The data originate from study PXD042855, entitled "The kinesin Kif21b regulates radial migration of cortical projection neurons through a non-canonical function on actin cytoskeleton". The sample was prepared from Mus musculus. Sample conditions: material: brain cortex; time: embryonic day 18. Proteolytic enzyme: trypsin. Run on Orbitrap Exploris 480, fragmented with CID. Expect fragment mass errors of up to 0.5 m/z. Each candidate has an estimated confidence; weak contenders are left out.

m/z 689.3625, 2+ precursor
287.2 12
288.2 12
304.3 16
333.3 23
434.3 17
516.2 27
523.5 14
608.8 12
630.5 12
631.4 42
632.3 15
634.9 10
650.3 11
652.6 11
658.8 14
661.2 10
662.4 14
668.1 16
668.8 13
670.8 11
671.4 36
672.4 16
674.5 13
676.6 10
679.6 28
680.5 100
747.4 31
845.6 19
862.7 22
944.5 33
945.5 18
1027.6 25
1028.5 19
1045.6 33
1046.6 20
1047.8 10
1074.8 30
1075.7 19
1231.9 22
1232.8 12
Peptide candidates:
1. FRPDDITVTWK	secure, 99%
Mods: none
Theoretical neutral mass: 1376.7089 Da
Precursor mass error: +1.2 ppm
Bonds covered: 7 of 10
Peak identities:
287.2 12 b2-NH3
288.2 12 none
304.3 16 b2
333.3 23 y2
434.3 17 y3
516.2 27 b4
523.5 14 b9^2+
608.8 12 none
630.5 12 none
631.4 42 b5
632.3 15 b5 isotope
634.9 10 none
650.3 11 none
652.6 11 none
658.8 14 none
661.2 10 none
662.4 14 none
668.1 16 none
668.8 13 none
670.8 11 none
671.4 36 none
672.4 16 none
674.5 13 none
676.6 10 none
679.6 28 none
680.5 100 prec-H2O^2+
747.4 31 y6
845.6 19 b7
862.7 22 y7
944.5 33 b8
945.5 18 b8 isotope
1027.6 25 b9-H2O
1028.5 19 b9-H2O isotope
1045.6 33 b9
1046.6 20 b9 isotope
1047.8 10 none
1074.8 30 y9
1075.7 19 y9 isotope
1231.9 22 b10
1232.8 12 b10 isotope